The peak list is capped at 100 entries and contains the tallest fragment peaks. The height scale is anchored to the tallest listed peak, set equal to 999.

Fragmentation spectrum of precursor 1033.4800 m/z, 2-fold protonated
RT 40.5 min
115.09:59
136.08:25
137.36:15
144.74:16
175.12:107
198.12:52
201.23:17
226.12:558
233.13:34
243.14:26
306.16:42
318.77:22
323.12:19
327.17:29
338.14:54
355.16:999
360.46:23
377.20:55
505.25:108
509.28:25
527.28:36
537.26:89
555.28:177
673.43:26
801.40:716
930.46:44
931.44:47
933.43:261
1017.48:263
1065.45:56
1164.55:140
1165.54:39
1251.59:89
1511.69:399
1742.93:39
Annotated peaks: imm. Y = 136.08, y1 = 175.12, PQ-CO internal = 198.12, PQ internal = 226.12, y2 = 306.16, PQE internal = 355.16, y3 = 377.20, y4 = 505.25, a5 = 527.28, b5-H2O = 537.26, b5 = 555.28, y7 = 801.40, y8 = 930.46, y16++ = 933.43, y9 = 1017.48, y10 = 1164.55, y11 = 1251.59, y13 = 1511.69
Best candidate: SLPQEPYSFSEPAQQAMR [very high, 99%]
Calculated mass: 2064.9575 Da
Precursor mass error: -5.8 ppm
Intensity explained: 88%
Backbone bonds with an ion: 11 of 17
From protein: Lysosomal alpha-glucosidase (GAA, P10253)
Position in protein: 679-696
Precursor neutral mass: 2064.945 Da
Order not fixed by the main ion series: S1-L2, P3-E5, P6-Y7, P12-Q14

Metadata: The sample was obtained from Homo sapiens. Precursors were fragmented using HCD.